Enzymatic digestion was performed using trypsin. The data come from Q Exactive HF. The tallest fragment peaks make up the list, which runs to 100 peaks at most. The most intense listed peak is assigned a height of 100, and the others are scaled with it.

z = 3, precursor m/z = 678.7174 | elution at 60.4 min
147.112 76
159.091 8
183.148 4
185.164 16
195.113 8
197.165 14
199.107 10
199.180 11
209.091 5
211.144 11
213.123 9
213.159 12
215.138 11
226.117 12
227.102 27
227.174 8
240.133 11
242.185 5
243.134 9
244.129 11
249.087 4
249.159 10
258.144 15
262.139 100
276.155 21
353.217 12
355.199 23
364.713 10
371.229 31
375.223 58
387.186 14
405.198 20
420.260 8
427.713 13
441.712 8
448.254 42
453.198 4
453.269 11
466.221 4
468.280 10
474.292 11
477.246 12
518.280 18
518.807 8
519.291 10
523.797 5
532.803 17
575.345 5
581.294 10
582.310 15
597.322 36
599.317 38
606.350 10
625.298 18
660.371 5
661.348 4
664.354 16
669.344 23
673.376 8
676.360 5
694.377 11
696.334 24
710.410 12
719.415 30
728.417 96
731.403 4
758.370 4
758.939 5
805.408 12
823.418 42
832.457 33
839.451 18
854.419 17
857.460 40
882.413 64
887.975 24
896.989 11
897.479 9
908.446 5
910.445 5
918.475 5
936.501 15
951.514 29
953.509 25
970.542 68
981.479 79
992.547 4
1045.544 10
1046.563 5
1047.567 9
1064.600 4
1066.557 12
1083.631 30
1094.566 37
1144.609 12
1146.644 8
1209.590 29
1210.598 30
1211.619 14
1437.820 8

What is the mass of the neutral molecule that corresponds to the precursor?
With 1.00728 as the proton mass, (m/z − 1.00728) × 3 = 2033.130 Da.

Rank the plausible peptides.
KIEPEPEKIIEPIIEEK (0.99)

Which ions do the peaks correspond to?
y1 at 147.112 | int. PI-CO at 183.148 | int. EP-CO at 199.107 | int. II-CO at 199.180 | int. EP-H2O at 209.091 | int. PI at 211.144 | int. IE-CO at 215.138 | int. EP at 227.102 | int. II at 227.174 | b2 at 242.185 | int. IE at 243.134 | y2-H2O at 258.144 | y2 at 276.155 | b3-H2O at 353.217 | int. PEK at 355.199 | y6++ at 364.713 | b3 at 371.229 | y3-H2O at 387.186 | y3 at 405.198 | int. EPEP at 453.198 | int. IIEP at 453.269 | b4 at 468.280 | y4 at 518.280 | b9-H2O++ at 523.797 | b9++ at 532.803 | int. PEPEK at 581.294 | int. PIIEE at 582.310 | b5 at 597.322 | b6-H2O at 676.360 | b6 at 694.377 | y6-H2O at 710.410 | y12++ at 719.415 | y6 at 728.417 | b13++ at 758.939 | b7-H2O at 805.408 | b7 at 823.418 | y14++ at 832.457 | y7-H2O at 839.451 | y7 at 857.460 | y15-H2O++ at 887.975 | y15++ at 896.989 | b8 at 951.514 | y8 at 970.542 | b9-NH3 at 1047.567 | b9 at 1064.600 | y9 at 1083.631 | y12 at 1437.820

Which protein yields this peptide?
Lipocalin/cytosolic fatty-acid binding domain-containing protein (A0A7M6UFL2), residues 376 to 392; the same sequence is also encoded elsewhere (other genes: 1).

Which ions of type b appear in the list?
b2, b3, b4, b5, b6, b7, b8, b9 and b13.

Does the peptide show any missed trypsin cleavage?
Number missed: 2, directly after K1 and K8.

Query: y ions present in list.
y1, y2, y3, y4, y6, y7, y8, y9, y12, y14 and y15.